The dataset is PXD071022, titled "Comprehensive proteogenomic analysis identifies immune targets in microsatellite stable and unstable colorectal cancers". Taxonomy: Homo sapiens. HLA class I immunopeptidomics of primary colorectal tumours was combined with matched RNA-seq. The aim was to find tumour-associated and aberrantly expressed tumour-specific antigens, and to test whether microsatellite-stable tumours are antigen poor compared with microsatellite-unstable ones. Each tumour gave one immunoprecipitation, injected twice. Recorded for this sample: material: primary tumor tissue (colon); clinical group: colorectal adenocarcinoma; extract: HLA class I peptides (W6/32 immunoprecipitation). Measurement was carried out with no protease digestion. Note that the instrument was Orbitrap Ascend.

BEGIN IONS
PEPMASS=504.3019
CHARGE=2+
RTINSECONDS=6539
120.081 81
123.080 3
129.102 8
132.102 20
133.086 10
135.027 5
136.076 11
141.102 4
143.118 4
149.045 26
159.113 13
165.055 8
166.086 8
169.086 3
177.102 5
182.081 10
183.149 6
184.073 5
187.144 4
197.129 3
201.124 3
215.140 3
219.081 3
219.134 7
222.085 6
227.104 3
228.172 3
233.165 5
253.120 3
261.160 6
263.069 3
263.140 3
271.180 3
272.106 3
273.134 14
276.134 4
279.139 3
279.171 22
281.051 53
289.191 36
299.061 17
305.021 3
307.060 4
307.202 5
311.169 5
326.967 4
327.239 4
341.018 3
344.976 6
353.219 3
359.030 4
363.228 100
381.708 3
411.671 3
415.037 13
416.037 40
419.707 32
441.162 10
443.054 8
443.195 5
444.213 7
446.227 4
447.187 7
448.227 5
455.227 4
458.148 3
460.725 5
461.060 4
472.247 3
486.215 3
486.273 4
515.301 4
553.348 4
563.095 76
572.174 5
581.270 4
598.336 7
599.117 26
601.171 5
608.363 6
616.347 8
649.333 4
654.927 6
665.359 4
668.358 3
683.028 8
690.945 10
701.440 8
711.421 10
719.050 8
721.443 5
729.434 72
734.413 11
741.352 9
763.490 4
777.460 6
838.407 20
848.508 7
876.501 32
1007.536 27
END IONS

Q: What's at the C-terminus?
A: Leucine or isoleucine (L/I).

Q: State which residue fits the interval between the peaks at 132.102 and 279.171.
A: Observed difference: 147.069. Matching residue: phenylalanine (F). Residue mass: 147.068.

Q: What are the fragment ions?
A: 132.10 is y1 +L, 279.17 is y2 +F, 228.17 is b2 +KV, 327.24 is b3 +V, 515.30 is b5 +GM, 616.35 is b6 +T, 729.43 is b7 +L, 876.50 is b8 +F, 261.16 is y2-H2O, 598.34 is b6-H2O, 711.42 is b7-H2O, 701.44 is a7, 848.51 is a8, 120.08 is immonium F

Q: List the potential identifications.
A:
- KVVGMTLFL - 99%

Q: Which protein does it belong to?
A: C-type lectin domain family 5 member A (CLEC5A, Q9NY25), residues 16 to 24.

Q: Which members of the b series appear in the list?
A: b2, b3, b5, b6, b7 and b8.

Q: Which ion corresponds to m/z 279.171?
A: The peak at m/z 279.171 belongs to y2, i.e. the last 2 residues (FL), charge 1+.

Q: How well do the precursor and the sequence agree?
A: Referenced to the computed m/z of 504.3015, the error is +0.7 ppm.